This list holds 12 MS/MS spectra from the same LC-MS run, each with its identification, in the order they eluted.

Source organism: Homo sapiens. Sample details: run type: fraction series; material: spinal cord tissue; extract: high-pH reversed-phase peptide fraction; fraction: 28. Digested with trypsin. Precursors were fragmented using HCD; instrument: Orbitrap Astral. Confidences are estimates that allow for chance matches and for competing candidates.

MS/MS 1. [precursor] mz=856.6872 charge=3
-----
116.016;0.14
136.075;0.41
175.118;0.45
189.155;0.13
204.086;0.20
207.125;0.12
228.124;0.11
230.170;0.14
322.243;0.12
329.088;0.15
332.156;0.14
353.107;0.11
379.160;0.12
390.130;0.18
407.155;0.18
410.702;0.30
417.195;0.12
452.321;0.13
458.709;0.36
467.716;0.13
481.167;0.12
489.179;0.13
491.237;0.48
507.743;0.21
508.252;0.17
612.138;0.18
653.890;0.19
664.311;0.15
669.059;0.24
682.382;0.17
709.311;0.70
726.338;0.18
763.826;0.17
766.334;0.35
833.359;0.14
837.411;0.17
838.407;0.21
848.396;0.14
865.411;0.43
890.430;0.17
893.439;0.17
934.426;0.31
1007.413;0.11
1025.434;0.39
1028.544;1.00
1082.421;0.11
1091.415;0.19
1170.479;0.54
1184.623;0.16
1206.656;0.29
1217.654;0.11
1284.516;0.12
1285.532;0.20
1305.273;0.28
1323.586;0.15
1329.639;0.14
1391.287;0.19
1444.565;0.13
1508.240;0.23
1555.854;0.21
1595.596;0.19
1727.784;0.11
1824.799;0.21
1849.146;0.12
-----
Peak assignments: y1 = 175.118, y4 = 491.237, y11 = 1170.479, y13 = 1444.565, b3 = 709.311, b4 = 766.334, b5 = 865.411, b6 = 1025.434, b8 = 1284.516, y10-NH3 = 1082.421, b6-H2O = 1007.413, a5 = 837.411, internal AGYS = 379.160, immonium Y = 136.075
Interpretation: (+304.21)-C(+57.02)EN(+0.98)GVC(+57.02)VC(+57.02)NAGYSGEDC(+57.02)GVR
Confidence: very likely
Share of listed intensity explained: 32%

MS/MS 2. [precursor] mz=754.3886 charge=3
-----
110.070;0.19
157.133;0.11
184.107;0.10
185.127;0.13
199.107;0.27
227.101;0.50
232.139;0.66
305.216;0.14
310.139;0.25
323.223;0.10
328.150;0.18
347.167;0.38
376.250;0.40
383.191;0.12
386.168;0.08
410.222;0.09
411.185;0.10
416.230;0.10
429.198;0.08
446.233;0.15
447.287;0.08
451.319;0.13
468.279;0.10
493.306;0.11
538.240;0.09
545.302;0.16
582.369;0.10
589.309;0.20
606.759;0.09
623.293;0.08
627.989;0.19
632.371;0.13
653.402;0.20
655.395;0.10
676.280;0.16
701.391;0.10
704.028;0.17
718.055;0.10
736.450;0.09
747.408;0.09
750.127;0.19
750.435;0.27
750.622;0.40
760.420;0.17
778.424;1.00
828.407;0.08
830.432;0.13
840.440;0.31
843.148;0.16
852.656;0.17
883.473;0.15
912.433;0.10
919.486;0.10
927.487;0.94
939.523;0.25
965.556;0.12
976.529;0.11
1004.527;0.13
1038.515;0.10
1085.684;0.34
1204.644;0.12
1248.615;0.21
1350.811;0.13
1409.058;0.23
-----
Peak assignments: y2 = 232.139, y3 = 347.167, y4 = 446.233, y5 = 545.302, y7 = 701.391, y8 = 830.432, y9 = 927.487, b1 = 376.250, b2 = 447.287, b5 = 778.424, b7 = 1004.527, y10-NH3 = 1038.515, b5-H2O = 760.420, a7 = 976.529, internal TEP-H2O = 310.139, internal TEP = 328.150, internal PEGV = 383.191, internal TTEP = 429.198
Interpretation: (+304.21)-AATTEPETTQPEGVVVN(+0.98)GR
Confidence: near certain
Share of listed intensity explained: 41%

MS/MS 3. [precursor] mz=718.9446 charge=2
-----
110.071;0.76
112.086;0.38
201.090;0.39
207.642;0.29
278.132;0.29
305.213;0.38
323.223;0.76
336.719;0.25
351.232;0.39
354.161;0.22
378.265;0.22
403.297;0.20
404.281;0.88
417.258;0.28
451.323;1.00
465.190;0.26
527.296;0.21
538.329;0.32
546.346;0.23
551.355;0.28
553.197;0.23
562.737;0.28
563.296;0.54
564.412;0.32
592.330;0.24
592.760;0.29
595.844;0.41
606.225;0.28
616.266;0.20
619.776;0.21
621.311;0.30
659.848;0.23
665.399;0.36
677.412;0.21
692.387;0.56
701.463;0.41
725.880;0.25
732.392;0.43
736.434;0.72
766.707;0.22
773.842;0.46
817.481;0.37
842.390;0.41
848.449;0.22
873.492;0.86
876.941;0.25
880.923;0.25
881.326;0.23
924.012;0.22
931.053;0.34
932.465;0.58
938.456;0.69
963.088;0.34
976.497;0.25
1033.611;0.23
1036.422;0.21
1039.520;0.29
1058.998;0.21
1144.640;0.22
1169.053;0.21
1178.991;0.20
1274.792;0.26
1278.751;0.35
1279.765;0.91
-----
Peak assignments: y1 = 451.323, y2 = 564.412, y3 = 701.463, y6 = 1033.611, b1 = 404.281, b2 = 551.355, b3 = 665.399, b4 = 736.434, b5 = 873.492, immonium H = 110.071, tag ion = 305.213
Interpretation: (+304.21)-VFNAHIK(+304.21)
Confidence: near certain
Share of listed intensity explained: 27%
Cleavage: one end was not made by the enzyme

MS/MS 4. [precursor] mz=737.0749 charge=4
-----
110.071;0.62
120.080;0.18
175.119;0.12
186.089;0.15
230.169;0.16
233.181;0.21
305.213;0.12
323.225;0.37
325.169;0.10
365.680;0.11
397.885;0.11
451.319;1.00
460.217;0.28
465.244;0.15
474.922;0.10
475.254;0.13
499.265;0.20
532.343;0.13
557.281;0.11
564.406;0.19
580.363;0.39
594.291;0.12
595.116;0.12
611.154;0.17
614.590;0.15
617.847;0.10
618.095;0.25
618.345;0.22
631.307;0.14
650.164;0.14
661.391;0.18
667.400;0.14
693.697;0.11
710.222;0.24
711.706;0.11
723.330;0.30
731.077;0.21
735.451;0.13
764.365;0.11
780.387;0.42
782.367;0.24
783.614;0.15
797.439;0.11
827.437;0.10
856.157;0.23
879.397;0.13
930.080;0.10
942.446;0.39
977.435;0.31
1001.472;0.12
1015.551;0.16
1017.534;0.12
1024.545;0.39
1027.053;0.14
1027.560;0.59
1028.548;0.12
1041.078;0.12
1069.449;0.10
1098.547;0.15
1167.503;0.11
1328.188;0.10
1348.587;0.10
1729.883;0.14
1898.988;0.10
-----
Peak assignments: y1 = 451.319, y2 = 580.363, y3 = 667.400, y4 = 827.437, y5 = 942.446, y7 = 1098.547, b1 = 465.244, b2 = 594.291, b3 = 723.330, b7 = 1167.503, immonium F = 120.080, tag ion = 305.213
Interpretation: (+304.21)-C(+57.02)EEGQC(+57.02)VC(+57.02)DEGFAGVDC(+57.02)SEK(+304.21) selected as M+1
Confidence: near certain
Share of listed intensity explained: 25%

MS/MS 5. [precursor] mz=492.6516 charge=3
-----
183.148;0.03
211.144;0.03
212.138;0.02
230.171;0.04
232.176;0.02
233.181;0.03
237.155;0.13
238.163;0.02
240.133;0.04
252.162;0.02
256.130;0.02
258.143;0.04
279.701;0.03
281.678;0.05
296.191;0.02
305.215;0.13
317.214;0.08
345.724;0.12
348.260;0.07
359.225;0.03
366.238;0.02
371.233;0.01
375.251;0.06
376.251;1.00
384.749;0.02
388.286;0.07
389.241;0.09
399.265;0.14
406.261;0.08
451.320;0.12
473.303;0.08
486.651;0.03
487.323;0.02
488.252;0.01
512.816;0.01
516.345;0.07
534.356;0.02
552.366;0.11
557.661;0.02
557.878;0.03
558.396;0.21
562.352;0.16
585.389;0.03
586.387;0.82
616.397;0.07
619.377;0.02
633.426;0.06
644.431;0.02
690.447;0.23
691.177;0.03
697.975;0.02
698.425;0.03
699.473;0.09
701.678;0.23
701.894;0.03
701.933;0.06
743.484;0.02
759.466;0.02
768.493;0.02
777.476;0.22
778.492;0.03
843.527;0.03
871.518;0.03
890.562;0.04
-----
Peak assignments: y1 = 451.320, y2 = 534.356, y3 = 633.426, y3 2+ = 317.214, y4 = 690.447, y4 2+ = 345.724, y5 = 777.476, y5 2+ = 389.241, y6 = 890.562, b1 = 376.251, b2 = 473.303, b3 = 586.387, b4 = 699.473, b6 = 843.527, y2-H2O = 516.345, y3-NH3 = 616.397, y5-H2O = 759.466, b5-H2O = 768.493, a1 = 348.260, a3 = 558.396, precursor-H2O 3+ = 486.651, internal PI-CO = 183.148, internal PI = 211.144, internal GVT(-18.01) = 240.133, internal ISG = 258.143, tag ion = 305.215
Interpretation: (+304.21)-APIISGVT(-18.01)K(+304.21)
Confidence: very likely
Share of listed intensity explained: 68%

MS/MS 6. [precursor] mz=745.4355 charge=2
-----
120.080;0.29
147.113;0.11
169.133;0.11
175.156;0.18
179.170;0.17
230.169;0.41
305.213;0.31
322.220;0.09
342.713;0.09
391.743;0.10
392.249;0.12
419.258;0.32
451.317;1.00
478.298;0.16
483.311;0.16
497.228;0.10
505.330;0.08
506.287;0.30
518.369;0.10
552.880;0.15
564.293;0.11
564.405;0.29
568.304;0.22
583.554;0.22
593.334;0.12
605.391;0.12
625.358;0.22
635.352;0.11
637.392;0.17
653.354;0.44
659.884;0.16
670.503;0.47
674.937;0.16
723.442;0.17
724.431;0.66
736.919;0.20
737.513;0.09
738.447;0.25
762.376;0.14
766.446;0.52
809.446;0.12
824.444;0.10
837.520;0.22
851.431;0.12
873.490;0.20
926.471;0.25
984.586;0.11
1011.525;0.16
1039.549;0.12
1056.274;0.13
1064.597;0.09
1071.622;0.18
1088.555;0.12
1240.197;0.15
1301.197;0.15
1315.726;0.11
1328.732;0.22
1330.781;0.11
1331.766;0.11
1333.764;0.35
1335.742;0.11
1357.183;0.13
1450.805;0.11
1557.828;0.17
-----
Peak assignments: y1 = 451.317, y2 = 564.405, y3 = 724.431, y4 = 837.520, y5 = 984.586, y6 = 1071.622, b1 = 419.258, b2 = 506.287, b3 = 653.354, b4 = 766.446, b5 = 926.471, b6 = 1039.549, b3-H2O = 635.352, a2 = 478.298, a3 = 625.358, a4 = 738.447, precursor-NH3 2+ = 736.919, immonium F = 120.080, tag ion = 305.213
Interpretation: (+304.21)-NSFIC(+57.02)LK(+304.21)
Confidence: near certain
Share of listed intensity explained: 46%
Cleavage: one end was not made by the enzyme

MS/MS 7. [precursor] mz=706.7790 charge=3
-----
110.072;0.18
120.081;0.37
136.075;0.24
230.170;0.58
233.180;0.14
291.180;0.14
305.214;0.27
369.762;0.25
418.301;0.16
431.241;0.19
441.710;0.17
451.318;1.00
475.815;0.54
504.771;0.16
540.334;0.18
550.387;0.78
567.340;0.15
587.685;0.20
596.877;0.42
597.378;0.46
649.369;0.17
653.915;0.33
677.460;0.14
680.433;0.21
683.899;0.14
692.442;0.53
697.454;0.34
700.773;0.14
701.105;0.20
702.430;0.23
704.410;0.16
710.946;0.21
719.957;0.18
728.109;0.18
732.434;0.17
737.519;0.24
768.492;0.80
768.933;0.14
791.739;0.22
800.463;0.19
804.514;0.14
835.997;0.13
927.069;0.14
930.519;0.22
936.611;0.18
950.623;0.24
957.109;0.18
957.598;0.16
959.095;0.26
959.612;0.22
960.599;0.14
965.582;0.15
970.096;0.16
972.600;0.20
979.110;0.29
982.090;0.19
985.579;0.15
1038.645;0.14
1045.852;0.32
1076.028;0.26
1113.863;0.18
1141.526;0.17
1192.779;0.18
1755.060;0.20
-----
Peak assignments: y1 = 451.318, y2 = 550.387, y3 = 697.454, y4 = 768.492, b1 = 737.519, b3 = 950.623, b3 2+ = 475.815, b4 2+ = 540.334, b5 2+ = 596.877, y3-NH3 = 680.433, immonium F = 120.081, tag ion = 305.214, b5 2+ isotope = 597.378
Interpretation: (+304.21)-K(+304.21)VNELRAFVK(+304.21) selected as M+2
Confidence: very likely
Share of listed intensity explained: 36%

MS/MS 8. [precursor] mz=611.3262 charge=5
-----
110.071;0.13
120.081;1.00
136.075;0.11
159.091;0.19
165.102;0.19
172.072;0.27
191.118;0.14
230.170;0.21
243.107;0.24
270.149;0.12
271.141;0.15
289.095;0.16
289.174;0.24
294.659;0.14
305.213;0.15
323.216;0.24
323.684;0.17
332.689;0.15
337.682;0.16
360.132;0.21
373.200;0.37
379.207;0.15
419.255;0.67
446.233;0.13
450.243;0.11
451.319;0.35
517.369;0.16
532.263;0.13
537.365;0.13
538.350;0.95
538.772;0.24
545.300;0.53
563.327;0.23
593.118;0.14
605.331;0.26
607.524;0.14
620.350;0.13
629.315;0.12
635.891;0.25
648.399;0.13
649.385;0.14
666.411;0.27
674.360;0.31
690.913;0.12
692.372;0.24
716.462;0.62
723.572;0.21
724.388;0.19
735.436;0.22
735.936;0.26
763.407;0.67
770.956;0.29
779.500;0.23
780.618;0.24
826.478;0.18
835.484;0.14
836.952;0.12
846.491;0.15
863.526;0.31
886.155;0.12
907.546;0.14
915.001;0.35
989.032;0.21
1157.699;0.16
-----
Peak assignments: y1 = 451.319, y2 = 538.350, y3 = 666.411, y4 = 779.500, y5 = 907.546, y7 = 1157.699, y8 2+ = 635.891, y10 2+ = 735.436, y11 2+ = 770.956, y13 2+ = 915.001, b1 = 419.255, b2 = 605.331, b3 = 692.372, b4 = 763.407, y3-H2O = 648.399, y3-NH3 = 649.385, y9-H2O 2+ = 690.913, y12-NH3 2+ = 826.478, b3-H2O = 674.360, precursor-H2O 5+ = 607.524, internal GN = 172.072, internal AGN = 243.107, internal QAA = 271.141, internal C(+57.02)Q = 289.095, internal C(+57.02)QA = 360.132, internal QLH = 379.207, internal AQLH = 450.243, immonium H = 110.071, immonium F = 120.081, immonium W = 159.091, tag ion = 305.213, y10 2+ isotope = 735.936
Interpretation: (+304.21)-NWSAAGNAFC(+57.02)QAAQLHLQLQSK(+304.21) selected as M+1
Confidence: near certain
Share of listed intensity explained: 58%

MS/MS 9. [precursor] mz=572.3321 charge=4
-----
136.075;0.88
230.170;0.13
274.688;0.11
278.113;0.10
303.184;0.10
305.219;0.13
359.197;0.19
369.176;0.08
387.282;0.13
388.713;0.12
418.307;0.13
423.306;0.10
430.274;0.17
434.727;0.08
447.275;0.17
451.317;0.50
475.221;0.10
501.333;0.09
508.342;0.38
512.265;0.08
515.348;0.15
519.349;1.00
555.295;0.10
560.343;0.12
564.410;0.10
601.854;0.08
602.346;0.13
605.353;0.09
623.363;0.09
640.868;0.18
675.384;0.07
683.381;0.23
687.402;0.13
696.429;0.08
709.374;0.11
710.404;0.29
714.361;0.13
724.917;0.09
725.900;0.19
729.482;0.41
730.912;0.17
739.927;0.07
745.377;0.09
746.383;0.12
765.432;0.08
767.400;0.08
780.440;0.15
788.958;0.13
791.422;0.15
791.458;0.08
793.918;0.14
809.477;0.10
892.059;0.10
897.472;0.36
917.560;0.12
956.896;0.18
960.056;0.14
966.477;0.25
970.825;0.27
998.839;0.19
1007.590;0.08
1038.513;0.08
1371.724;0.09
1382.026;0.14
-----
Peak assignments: y1 = 451.317, y2 = 508.342, y3 = 623.363, y4 = 710.404, y5 = 809.477, y10 2+ = 640.868, b2 = 519.349, b4 = 729.482, y3-H2O = 605.353, y5-H2O = 791.458, b2-H2O = 501.333, immonium Y = 136.075
Interpretation: (+304.21)-TIPLYNLTGLSVSN(+0.98)GK(+304.21)
Confidence: near certain
Share of listed intensity explained: 37%

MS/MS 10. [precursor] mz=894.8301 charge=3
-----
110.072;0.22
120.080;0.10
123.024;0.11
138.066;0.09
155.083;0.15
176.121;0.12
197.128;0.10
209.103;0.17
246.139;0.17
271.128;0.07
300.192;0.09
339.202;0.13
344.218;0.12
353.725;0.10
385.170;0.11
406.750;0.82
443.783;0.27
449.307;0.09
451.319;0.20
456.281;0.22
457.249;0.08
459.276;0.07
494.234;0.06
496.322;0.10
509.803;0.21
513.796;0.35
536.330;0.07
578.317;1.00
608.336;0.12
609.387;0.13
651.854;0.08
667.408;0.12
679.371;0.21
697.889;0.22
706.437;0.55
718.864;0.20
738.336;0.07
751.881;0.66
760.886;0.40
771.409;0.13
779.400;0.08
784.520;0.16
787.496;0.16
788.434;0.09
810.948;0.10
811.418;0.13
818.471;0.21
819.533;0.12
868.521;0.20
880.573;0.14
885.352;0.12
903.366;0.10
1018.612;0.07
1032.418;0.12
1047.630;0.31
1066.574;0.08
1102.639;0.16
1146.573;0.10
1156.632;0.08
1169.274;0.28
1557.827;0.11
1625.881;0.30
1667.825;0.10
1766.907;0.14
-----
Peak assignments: y1 = 451.319, y3 = 609.387, y4 = 706.437, y4 2+ = 353.725, y5 = 819.533, b5 2+ = 406.750, b6 2+ = 456.281, b7 2+ = 513.796, b8 2+ = 578.317, b9 2+ = 651.854, b11 2+ = 760.886, b12 = 1667.825, b13 = 1766.907, b11-H2O 2+ = 751.881, internal VP = 197.128, immonium H = 110.072, immonium F = 120.080
Interpretation: (+304.21)-LTVGHVDEFMSFVPIPGTK(+304.21)
Confidence: near certain
Share of listed intensity explained: 45%
Cleavage: one end was not made by the enzyme

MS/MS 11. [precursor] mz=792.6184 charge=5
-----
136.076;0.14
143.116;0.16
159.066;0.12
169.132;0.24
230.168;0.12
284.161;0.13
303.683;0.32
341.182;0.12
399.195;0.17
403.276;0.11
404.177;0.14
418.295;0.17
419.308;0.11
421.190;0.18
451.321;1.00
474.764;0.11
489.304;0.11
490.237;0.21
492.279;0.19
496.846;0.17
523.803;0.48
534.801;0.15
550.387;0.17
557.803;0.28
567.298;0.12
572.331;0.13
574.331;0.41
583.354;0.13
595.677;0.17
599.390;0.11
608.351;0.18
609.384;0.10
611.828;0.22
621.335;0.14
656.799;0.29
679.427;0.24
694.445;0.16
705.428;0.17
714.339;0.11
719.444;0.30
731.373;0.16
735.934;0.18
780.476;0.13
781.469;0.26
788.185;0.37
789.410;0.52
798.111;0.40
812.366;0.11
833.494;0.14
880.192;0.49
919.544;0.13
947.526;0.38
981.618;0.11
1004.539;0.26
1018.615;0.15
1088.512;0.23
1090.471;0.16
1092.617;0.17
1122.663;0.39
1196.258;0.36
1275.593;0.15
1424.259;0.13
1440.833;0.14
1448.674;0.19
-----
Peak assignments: y1 = 451.321, y2 = 550.387, y4 = 694.445, y5 = 781.469, y7 2+ = 489.304, y8 = 1092.617, b1 = 418.295, b4 = 719.444, b5 = 833.494, b6 = 947.526, internal PVS = 284.161, internal PVSG = 341.182, internal GLNN = 399.195, internal TSQS = 404.177, internal PQTYQI = 731.373, immonium Y = 136.076
Interpretation: (+304.21)-IMGLNNVTSQSWQPQTYQIC(+57.02)LVDPVSGSVK(+304.21) selected as M+1
Confidence: very likely
Share of listed intensity explained: 27%

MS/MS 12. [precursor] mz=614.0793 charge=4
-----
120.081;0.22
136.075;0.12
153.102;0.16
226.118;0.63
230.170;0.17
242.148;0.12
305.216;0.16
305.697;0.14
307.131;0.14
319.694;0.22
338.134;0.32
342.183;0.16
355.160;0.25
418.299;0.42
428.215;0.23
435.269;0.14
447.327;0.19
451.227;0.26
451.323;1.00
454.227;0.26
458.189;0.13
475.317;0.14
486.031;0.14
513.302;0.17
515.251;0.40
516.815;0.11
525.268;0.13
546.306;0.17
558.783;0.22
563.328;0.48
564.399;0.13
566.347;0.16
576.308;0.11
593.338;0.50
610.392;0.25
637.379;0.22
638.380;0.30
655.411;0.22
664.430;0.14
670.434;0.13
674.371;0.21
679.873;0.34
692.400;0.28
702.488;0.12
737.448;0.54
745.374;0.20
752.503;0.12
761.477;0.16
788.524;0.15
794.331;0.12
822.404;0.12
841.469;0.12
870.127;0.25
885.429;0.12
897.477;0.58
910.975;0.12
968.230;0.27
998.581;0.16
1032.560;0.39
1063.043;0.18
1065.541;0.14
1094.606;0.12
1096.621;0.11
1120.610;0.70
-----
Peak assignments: y3 = 435.269, y4 = 563.328, y8 = 1032.560, b1 = 418.299, b2 = 475.317, b3 = 638.380, b4 = 737.448, b5 = 897.477, y4-NH3 = 546.306, a2 = 447.327, internal PML = 342.183, internal PQE = 355.160, internal QEVA = 428.215, internal PQEV = 454.227, internal PQEVA = 525.268, immonium F = 120.081, immonium Y = 136.075
Interpretation: (+304.21)-LGYVC(+57.02)PQEVAPMLQQFIR
Confidence: very likely
Share of listed intensity explained: 31%